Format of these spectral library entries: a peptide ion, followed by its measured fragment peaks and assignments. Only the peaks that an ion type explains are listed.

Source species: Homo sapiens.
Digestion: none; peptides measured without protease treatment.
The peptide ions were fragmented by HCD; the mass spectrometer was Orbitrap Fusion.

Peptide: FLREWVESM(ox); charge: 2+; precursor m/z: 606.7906
BEGIN PEAKS
86.096 <425> immonium L/I
102.055 <119> immonium E
120.080 <491> immonium F
159.092 <98> immonium W
166.053 <999> y1
189.087 <509> y2-CH4SO
233.165 <224> a2
235.075 <149> y2-H2O
253.085 <989> y2
261.160 <125> b2
364.117 <297> y3-H2O
382.128 <171> y3
400.235 <121> b3-NH3
417.261 <273> b3
518.307 <130> a4
546.304 <265> b4
649.264 <92> y5-H2O
704.388 <217> a5
732.384 <231> b5
803.455 <199> a6
831.451 <409> b6
932.500 <101> a7
960.494 <551> b7
END PEAKS
Confidence: confident

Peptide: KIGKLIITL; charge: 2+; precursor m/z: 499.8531
BEGIN PEAKS
84.081 <530> immonium K-NH3
86.096 <999> immonium L/I
114.091 <94> y1-H2O
132.102 <212> y1
215.139 <98> y2-H2O
233.150 <273> y2
281.198 <63> b3-H2O
299.208 <77> b3
412.293 <126> IGKL internal
434.306 <76> b8++
491.341 <83> precursor-NH3++
540.387 <60> b5
653.471 <111> b6
757.517 <92> y7
766.554 <159> b7
870.603 <85> y8
END PEAKS
Confidence: confident

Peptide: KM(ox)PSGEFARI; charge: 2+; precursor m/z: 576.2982
BEGIN PEAKS
84.044 <21> immonium E-H2O
84.081 <188> immonium K-NH3
86.096 <48> immonium L/I
101.107 <17> a1
120.081 <37> immonium F
132.102 <18> y1
157.097 <32> PS-CO internal
185.092 <18> PS internal
212.140 <234> b2-CH4SO
258.128 <25> b2-H2O
259.112 <34> b2-NH3
276.138 <116> b2
371.158 <24> PSGE internal
438.733 <52> y8++
480.254 <43> y9-CH4SO++
506.309 <31> y4
512.252 <62> y9++
518.227 <26> PSGEF internal
544.300 <140> precursor-CH4SO++
692.374 <62> y6
779.406 <88> y7
858.448 <24> y8-H2O
859.428 <23> y8-NH3
876.460 <999> y8
959.497 <67> y9-CH4SO
1023.500 <64> y9
END PEAKS
Confidence: confident